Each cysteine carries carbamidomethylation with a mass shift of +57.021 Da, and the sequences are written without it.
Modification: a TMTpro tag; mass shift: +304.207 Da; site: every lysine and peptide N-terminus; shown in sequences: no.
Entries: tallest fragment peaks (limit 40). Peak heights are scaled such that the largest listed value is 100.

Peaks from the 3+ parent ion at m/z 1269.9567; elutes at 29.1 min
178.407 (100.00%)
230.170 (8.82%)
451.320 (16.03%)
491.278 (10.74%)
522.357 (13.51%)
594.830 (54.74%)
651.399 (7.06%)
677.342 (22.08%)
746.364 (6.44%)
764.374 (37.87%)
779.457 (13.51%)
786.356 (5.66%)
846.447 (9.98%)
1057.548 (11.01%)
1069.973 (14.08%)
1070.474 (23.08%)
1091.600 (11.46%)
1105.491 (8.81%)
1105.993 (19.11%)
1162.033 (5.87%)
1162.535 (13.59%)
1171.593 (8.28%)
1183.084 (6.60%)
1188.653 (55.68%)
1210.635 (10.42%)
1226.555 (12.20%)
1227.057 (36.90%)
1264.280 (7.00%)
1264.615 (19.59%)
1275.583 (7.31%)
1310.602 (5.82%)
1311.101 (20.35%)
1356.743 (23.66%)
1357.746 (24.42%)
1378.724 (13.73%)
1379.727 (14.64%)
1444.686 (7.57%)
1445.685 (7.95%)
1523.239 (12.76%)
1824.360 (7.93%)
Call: GEGESPPVNGTDEAAGATGDAIEPAPPSQGAEAK, carrying a sodium ion in place of a proton (+21.982 Da) at an undetermined site, probability 0.40
Neutral mass: 3806.848 Da
Explained peaks:
451.320,y1
491.278,b2
522.357,y2
594.830,y9^2
651.399,y3
677.342,b4
746.364,b5-H2O
764.374,b5
779.457,y5
1057.548,b8
1091.600,y8
1171.593,b9
1188.653,y9
1264.280,p-NH3^3
1264.615,p-NH3^3 isotope
1356.743,y11
1357.746,y11 isotope
1444.686,b12
1445.685,b12 isotope

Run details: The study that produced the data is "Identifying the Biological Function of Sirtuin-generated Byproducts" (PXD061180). This sample is of Homo sapiens origin. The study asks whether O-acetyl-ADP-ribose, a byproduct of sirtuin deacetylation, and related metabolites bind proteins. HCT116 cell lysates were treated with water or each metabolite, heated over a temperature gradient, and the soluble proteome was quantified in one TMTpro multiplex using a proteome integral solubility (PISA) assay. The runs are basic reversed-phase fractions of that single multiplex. The digest was prepared with trypsin. Note that the data were acquired on Orbitrap Fusion Lumos with HCD fragmentation.